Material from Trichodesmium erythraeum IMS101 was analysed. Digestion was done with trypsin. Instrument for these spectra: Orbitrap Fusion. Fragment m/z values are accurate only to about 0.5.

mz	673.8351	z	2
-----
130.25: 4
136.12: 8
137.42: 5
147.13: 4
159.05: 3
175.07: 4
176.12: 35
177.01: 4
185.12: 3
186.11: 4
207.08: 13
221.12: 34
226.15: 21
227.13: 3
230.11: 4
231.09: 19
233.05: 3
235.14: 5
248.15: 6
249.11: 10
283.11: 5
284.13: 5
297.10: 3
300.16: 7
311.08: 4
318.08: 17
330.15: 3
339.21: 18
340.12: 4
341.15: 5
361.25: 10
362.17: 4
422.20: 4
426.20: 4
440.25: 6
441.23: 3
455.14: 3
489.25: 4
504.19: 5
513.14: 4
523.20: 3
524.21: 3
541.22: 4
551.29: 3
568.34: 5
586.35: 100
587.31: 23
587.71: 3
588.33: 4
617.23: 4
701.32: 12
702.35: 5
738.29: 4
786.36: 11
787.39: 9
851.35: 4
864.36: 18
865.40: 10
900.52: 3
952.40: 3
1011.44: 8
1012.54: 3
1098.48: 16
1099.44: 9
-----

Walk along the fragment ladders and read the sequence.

Charge 2+ and m/z 673.8351 put the neutral mass of the precursor at 1345.656 Da.

y-ion series, C-terminus onward, starting at 19.018 (water plus a proton):
y1 147.13: +128.11 = K/Q
y2 248.15: +101.02 = T
y3 361.25: +113.10 = L/I
y4 489.25: +128.00 = K/Q
y5 586.35: +97.10 = P
y6 701.32: +114.97 = D
y7 864.36: +163.04 = Y
y8 1011.44: +147.08 = F
y9 1098.48: +87.04 = S
Taking the last y ion from MH+ leaves 248.18 = a gap that may be F + T, or M(+15.99) + T (this step gives no order)

Putting the steps together: [248.18 Da]SFYDP(K/Q)LT(K/Q). This is not a full sequence. Read L as L or I.

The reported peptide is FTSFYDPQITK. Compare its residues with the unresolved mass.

248.18: FT, 248.116 by calculation
The peptide's calculated mass is 1345.655 Da.

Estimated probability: 99%
Peak annotations: 147.13: y1+, 248.15: y2+, 361.25: y3+, 489.25: y4+, 586.35: y5+, 701.32: y6+, 864.36: y7+, 1011.44: y8+, 1098.48: y9+, 249.11: b2+, 230.11: y2-H2O+, 568.34: y5-H2O+, 318.08: b3-H2O+, 221.12: a2+, 455.14: a4+, 231.09: b2-H2O+ or y2-NH3+, 136.12: Y immonium, 587.31: y5+ isotope, 702.35: y6+ isotope, 865.40: y7+ isotope, 1012.54: y8+ isotope